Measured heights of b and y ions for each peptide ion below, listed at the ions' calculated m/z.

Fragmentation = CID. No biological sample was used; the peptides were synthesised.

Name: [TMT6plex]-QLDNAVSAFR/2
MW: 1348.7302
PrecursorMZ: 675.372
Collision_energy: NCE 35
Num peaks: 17
322.187 1 y2
358.229 26 b1
393.224 3 y3
471.313 13 b2
480.257 8 y4
579.325 5 y5
586.340 100 b3
650.362 10 y6
700.383 10 b4
764.405 96 y7
771.420 21 b5
870.488 23 b6
879.432 17 y8
957.520 9 b7
992.516 28 y9
1028.557 12 b8
1175.626 14 b9

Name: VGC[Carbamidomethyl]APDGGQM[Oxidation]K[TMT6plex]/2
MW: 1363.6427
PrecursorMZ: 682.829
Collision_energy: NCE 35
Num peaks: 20
317.128 9 b3
376.276 10 y1
388.165 22 b4
485.218 2 b5
489.250 100 y7²⁺
523.311 10 y2
524.768 27 y8²⁺
600.245 11 b6
604.784 23 y9²⁺
633.294 13 y10²⁺
651.370 69 y3
657.266 4 b7
708.391 6 y4
714.288 2 b8
765.413 21 y5
842.346 4 b9
880.440 6 y6
977.492 100 y7
989.382 5 b10
1048.529 8 y8

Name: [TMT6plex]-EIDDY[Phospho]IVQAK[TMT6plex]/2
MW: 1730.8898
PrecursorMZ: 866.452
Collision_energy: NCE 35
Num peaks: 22
359.213 31 b1
376.276 55 y1
447.313 37 y2
472.297 25 b2
515.780 5 y6²⁺
573.294 1 y7²⁺
575.371 41 y3
587.324 93 b3
630.807 15 y8²⁺
674.440 30 y4
687.349 5 y9²⁺
702.351 100 b4
787.524 37 y5
945.380 19 b5
1030.554 78 y6
1058.464 26 b6
1145.581 67 y7
1157.533 34 b7
1260.607 35 y8
1285.591 33 b8
1356.629 26 b9
1373.692 24 y9

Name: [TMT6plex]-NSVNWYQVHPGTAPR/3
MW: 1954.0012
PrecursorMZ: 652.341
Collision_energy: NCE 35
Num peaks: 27
272.172 2 y2
299.669 2 y6²⁺
343.209 1 y3
344.213 1 b1
368.198 5 y7²⁺
417.733 1 y8²⁺
431.245 2 b2
444.257 2 y4
501.278 6 y5
530.314 7 b3
563.294 4 y10²⁺
598.331 100 y6
644.357 15 b4
679.346 24 b9²⁺
713.355 3 y12²⁺
727.873 2 b10²⁺
735.390 33 y7
756.383 1 b11²⁺
806.907 2 b12²⁺
830.436 30 b5
834.458 15 y8
842.426 3 b13²⁺
962.517 8 y9
993.499 9 b6
1121.558 10 b7
1125.580 1 y10
1220.626 17 b8

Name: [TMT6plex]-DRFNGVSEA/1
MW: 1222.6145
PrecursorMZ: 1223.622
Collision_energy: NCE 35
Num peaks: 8
501.298 4 b2
648.367 2 b3
762.410 9 b4
819.431 3 b5
879.432 100 y8
918.500 3 b6
1005.531 11 b7
1134.574 62 b8

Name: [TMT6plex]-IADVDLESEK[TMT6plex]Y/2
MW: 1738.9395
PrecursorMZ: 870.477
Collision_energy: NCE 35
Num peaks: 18
343.254 12 b1
414.291 10 b2
529.318 67 b3
539.339 21 y2
628.387 9 b4
668.382 5 y3
743.414 58 b5
755.414 26 y4
779.940 100 b10²⁺
884.456 9 y5
985.540 19 b7
997.540 52 y6
1072.572 4 b8
1112.567 19 y7
1201.615 12 b9
1211.636 49 y8
1326.663 10 y9
1397.700 20 y10

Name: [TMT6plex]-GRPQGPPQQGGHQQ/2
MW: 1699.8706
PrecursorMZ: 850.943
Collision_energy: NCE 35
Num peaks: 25
412.194 3 y3
443.293 8 b2
469.215 1 y4
524.298 1 b8²⁺
526.237 5 y5
588.328 4 b9²⁺
616.839 3 b10²⁺
645.349 6 b11²⁺
654.295 2 y6
668.404 10 b4
707.850 2 y13²⁺
713.879 31 b12²⁺
725.426 11 b5
777.908 100 b13²⁺
822.478 3 b6
879.407 3 y8
919.531 1 b7
976.460 12 y9
1033.481 8 y10
1047.590 10 b8
1175.648 11 b9
1232.670 5 b10
1258.592 12 y12
1289.691 7 b11
1426.750 6 b12

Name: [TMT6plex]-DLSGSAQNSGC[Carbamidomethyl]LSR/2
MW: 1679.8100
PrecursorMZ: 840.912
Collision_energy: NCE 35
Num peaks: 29
262.151 5 y2
345.197 100 b1
375.235 7 y3
458.281 37 b2
461.214 4 y8²⁺
496.733 1 y9²⁺
535.266 9 y4
540.249 2 y10²⁺
545.313 29 b3
592.287 14 y5
602.335 24 b4
612.275 3 y12²⁺
679.319 23 y6
689.367 31 b5
760.404 40 b6
793.362 31 y7
888.462 43 b7
921.421 26 y8
992.458 28 y9
1002.505 29 b8
1079.490 22 y10
1089.537 17 b9
1136.511 55 y11
1146.559 13 b10
1223.543 69 y12
1306.589 21 b11
1336.627 62 y13
1419.674 8 b12
1506.706 16 b13

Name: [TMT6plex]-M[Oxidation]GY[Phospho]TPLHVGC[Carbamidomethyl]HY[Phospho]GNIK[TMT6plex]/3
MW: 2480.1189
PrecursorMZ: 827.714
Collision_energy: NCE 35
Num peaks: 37
376.276 26 y1
377.206 9 b1
434.227 2 b2
452.231 1 y5²⁺
489.360 11 y2
520.760 9 y6²⁺
563.254 26 b7²⁺
600.775 6 y7²⁺
603.403 11 y3
612.788 19 b8²⁺
629.286 31 y8²⁺
641.299 11 b9²⁺
660.424 31 y4
677.257 3 b3
678.820 48 y9²⁺
721.314 10 b10²⁺
747.350 100 y10²⁺
778.304 14 b4
789.843 58 b11²⁺
803.892 17 y11²⁺
852.418 14 y12²⁺
875.357 2 b5
902.942 6 y13²⁺
903.454 21 y5
911.358 14 b12²⁺
939.869 5 b13²⁺
988.441 35 b6
996.890 6 b14²⁺
1024.457 2 y14²⁺
1040.513 10 y6
1052.968 22 y15²⁺
1125.500 15 b7
1200.543 3 y7
1224.569 11 b8
1257.565 18 y8
1281.590 2 b9
1356.633 3 y9

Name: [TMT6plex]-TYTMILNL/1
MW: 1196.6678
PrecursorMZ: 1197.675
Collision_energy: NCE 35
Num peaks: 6
494.281 7 b2
595.329 16 b3
726.369 52 b4
839.453 94 b5
952.538 100 b6
1066.580 65 b7

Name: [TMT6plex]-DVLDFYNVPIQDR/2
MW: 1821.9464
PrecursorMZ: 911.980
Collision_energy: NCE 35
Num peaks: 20
345.197 22 b1
418.204 1 y3
444.266 18 b2
531.289 1 y4
557.350 15 b3
628.341 38 y5
672.377 100 b4
727.410 10 y6
819.445 18 b5
841.453 14 y7
982.508 13 b6
1004.516 17 y8
1096.551 33 b7
1151.584 94 y9
1195.620 44 b8
1266.611 22 y10
1379.695 17 y11
1405.756 2 b10
1478.764 11 y12
1648.842 10 b12

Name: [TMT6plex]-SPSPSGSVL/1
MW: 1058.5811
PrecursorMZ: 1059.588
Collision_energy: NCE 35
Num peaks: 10
317.202 6 b1
414.255 1 b2
501.287 38 b3
559.309 82 y6
646.341 5 y7
685.372 13 b5
742.393 14 b6
743.393 75 y8
829.425 56 b7
928.494 100 b8